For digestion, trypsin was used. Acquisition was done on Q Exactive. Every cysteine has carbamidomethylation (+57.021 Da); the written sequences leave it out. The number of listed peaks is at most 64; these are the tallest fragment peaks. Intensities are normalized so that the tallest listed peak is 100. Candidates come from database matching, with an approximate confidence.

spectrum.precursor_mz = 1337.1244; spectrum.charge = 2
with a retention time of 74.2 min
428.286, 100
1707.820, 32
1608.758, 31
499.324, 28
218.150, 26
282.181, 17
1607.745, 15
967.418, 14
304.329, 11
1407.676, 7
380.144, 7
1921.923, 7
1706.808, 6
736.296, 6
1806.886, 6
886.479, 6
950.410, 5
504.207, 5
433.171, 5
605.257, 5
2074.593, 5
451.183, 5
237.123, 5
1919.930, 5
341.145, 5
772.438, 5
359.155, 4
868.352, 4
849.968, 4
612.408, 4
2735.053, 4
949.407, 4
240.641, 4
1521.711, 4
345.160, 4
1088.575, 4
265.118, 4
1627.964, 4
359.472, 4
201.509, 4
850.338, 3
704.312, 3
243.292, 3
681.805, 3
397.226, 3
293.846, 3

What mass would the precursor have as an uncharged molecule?
Neutral mass: 2672.234 Da; formula: (m/z − 1.00728) × 2.

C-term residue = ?
K = lysine.

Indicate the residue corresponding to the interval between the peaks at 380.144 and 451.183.
Delta = 71.039; match: alanine (A) (residue mass 71.037).

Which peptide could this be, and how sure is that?
TYDAATMNVVSNASCTTNCLAPLAK (prob. 0.99)

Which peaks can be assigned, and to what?
y4 at 428.286, y5 at 499.324, y2 at 218.150, int. LAP at 282.181, y15 at 1607.745, b9 at 967.418, b3 at 380.144, y16 at 1706.808, b7-H2O at 736.296, y8 at 886.479, b5-H2O at 504.207, b4-H2O at 433.171, b6-H2O at 605.257, b4 at 451.183, a2 at 237.123, y18 at 1919.930, y7 at 772.438, int. DAAT at 359.155, b8 at 868.352, y6 at 612.408, b9-H2O at 949.407, int. MNV at 345.160, y10 at 1088.575, b2 at 265.118, b8-H2O at 850.338

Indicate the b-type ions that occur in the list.
b2, b3, b4, b8 and b9.

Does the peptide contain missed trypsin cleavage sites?
No.

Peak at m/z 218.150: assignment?
The signal at m/z 218.150 corresponds to y2, namely the last 2 residues (AK), charge 1+.